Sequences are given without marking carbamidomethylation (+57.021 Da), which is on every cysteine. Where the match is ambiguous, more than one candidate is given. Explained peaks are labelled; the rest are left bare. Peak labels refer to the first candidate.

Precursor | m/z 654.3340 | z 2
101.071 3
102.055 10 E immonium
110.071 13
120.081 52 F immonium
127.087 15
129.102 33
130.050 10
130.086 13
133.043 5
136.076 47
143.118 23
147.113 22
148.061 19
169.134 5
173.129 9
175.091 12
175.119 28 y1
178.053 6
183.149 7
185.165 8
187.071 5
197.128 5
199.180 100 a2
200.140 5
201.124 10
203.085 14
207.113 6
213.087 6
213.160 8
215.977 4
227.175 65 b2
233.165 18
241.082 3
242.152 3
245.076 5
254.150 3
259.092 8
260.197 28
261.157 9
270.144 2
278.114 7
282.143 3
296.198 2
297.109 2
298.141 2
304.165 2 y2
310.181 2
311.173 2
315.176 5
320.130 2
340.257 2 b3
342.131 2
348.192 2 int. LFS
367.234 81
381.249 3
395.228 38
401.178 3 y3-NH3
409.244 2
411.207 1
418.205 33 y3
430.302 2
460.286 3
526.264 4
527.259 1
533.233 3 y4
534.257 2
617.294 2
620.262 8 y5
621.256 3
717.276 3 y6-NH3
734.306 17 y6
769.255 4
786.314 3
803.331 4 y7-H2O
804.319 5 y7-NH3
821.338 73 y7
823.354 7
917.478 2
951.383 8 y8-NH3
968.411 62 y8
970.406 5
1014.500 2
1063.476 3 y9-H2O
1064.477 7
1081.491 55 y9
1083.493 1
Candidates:
1) LILFSNSDNER 99%
PTMs: none
Measured neutral mass: 1306.653 Da
Specificity: one end was not made by the enzyme

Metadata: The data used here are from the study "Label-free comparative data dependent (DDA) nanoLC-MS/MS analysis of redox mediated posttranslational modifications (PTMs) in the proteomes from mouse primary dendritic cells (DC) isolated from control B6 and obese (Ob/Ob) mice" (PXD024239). The sample was taken from Mus musculus. Cleavage enzyme: trypsin. The instrument used was Q Exactive HF.